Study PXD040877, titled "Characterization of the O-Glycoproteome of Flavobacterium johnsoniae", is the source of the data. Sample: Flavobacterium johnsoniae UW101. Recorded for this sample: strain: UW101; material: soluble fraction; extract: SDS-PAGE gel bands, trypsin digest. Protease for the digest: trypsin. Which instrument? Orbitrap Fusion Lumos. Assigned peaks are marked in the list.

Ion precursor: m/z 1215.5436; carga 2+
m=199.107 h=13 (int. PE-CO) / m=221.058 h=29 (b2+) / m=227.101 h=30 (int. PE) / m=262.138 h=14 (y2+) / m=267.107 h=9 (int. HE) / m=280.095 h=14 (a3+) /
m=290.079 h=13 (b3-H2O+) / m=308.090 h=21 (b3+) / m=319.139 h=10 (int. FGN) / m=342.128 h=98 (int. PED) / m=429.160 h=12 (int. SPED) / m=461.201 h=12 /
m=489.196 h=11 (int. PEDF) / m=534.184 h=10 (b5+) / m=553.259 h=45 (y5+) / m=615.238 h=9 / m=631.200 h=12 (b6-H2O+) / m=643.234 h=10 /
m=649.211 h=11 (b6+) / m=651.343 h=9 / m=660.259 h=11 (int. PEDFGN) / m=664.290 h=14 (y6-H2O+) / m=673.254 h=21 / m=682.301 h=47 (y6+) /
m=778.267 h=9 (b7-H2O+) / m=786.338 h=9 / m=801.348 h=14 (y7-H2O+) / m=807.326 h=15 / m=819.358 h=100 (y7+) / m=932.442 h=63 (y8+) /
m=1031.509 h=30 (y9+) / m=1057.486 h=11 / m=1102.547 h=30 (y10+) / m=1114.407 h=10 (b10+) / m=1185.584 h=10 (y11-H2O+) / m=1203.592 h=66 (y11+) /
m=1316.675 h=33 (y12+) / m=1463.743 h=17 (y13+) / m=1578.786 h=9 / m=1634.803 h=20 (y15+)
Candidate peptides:
1. M(+31.99)GSPEDFGNFITAVIHEGSFDK | 90%
Mods: dioxidation on M1 | Share of listed intensity explained: 89% | Measured neutral mass: 2429.073 Da